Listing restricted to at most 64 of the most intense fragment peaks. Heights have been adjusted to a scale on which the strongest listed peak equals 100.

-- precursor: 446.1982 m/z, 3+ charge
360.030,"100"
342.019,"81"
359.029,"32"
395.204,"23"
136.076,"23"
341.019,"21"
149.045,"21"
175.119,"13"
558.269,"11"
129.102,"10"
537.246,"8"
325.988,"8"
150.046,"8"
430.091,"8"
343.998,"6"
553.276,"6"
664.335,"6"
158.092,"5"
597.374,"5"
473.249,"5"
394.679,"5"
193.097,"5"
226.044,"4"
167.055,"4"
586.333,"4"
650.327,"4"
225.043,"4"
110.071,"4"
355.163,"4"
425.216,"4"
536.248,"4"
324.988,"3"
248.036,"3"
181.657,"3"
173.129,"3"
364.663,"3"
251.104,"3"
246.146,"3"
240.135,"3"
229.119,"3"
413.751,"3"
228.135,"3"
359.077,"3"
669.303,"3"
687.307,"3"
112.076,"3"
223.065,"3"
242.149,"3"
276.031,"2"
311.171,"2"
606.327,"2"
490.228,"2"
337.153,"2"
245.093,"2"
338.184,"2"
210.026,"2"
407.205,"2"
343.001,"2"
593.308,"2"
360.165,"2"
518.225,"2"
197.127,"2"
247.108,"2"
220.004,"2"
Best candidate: QKDYDEYGYR - 0.99
Formula: C59H81N15O21 | Mass error: -0.3 ppm | Backbone bonds with an ion: 5 of 9 | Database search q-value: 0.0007 | From protein: Possible oxidoreductase (Rv0044c, P71701) | Residues: 119-128 | Species: Mycobacterium tuberculosis | Order not shown by the fragments: Q1-D5
Annotated peaks: 395.204 (y3); 136.076 (imm(Y)); 175.119 (y1); 558.269 (y4); 158.092 (y1-NH3); 355.163 (b3-NH3); 240.135 (b2-NH3); 669.303 (y5-H2O); 687.307 (y5); 338.184 (y2); 518.225 (b4-NH3)

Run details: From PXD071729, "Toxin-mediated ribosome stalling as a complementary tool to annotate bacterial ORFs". The sample material stems from Mycobacterium tuberculosis H37Rv. Protein digestion was performed with trypsin. Instrument used: Orbitrap Eclipse.